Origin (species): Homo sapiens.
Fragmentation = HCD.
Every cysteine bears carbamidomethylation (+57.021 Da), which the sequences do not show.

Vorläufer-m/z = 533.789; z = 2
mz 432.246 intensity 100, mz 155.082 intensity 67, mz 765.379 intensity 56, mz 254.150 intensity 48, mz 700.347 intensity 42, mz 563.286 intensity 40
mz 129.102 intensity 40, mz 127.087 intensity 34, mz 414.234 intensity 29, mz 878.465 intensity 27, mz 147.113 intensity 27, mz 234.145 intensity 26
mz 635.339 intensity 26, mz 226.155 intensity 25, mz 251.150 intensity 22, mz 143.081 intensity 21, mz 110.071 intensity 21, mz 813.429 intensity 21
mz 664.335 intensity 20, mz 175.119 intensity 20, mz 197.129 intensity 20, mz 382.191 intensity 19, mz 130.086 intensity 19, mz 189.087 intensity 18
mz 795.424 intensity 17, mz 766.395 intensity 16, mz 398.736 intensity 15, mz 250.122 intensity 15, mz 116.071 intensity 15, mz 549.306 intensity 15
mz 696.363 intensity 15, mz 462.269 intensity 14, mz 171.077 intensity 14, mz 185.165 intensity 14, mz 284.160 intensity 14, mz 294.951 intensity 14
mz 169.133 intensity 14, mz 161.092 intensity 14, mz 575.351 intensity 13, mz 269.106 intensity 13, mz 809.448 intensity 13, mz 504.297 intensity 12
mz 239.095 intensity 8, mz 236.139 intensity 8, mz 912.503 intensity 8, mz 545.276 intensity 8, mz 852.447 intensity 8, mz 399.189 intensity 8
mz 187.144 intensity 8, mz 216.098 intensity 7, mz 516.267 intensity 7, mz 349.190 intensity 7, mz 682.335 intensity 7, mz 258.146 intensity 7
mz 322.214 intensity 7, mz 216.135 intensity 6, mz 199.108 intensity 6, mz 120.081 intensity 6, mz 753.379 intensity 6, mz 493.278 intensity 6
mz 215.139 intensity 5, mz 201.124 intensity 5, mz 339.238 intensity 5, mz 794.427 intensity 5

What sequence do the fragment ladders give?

A neutral mass of 1065.563 Da follows from the precursor at m/z 533.789 with charge 2+.

y series | from C-terminus | start H2O + H+ (19.018):
y1 147.113: +128.095 = K
y2 234.145: +87.032 = S
y4 432.246: +198.101 = a gap that fits P + T (order open)
y5 563.286: +131.040 = M
y6 700.347: +137.061 = H
y7 813.429: +113.082 = L/I
y8 912.503: +99.074 = V
The gap from the last y ion to the whole peptide (MH+) is 154.07, which corresponds to a gap that fits G + P (order open)

Reading the b ions from the N-terminus, with a proton (1.007) as the start:
b2 155.082: +154.075 = a gap that fits G + P (order open)
b3 254.150: +99.068 = V
b5 504.297: +250.147 = a gap that fits H + L/I (order open)
b6 635.339: +131.042 = M

Result: [154.075 Da]VLHM[198.101 Da]SK, incomplete where a mass is shown. I and L are not distinguished.

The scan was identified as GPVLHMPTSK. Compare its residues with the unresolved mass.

GP weighs 154.074, for the gap of 154.075.
PT weighs 198.100, for the gap of 198.101.
Total: 1065.564 Da calculated, 1065.563 Da from the precursor.

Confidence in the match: 0.99
Fragment annotation: 110.071 -> imm(H) | 127.087 -> a2 | 129.102 -> y1-H2O | 130.086 -> y1-NH3 | 147.113 -> y1 | 155.082 -> b2 | 161.092 -> int. TS-CO | 169.133 -> int. PV-CO | 171.077 -> int. TS-H2O | 189.087 -> int. TS | 197.129 -> int. PV | 199.108 -> int. PT | 216.135 -> y2-H2O | 226.155 -> a3 | 234.145 -> y2 | 236.139 -> b3-H2O | 251.150 -> int. LH | 254.150 -> b3 | 269.106 -> int. HM | 382.191 -> int. LHM | 414.234 -> y4-H2O | 432.246 -> y4 | 504.297 -> b5 | 545.276 -> y5-H2O | 563.286 -> y5 | 635.339 -> b6 | 682.335 -> y6-H2O | 700.347 -> y6 | 795.424 -> y7-H2O | 813.429 -> y7 | 912.503 -> y8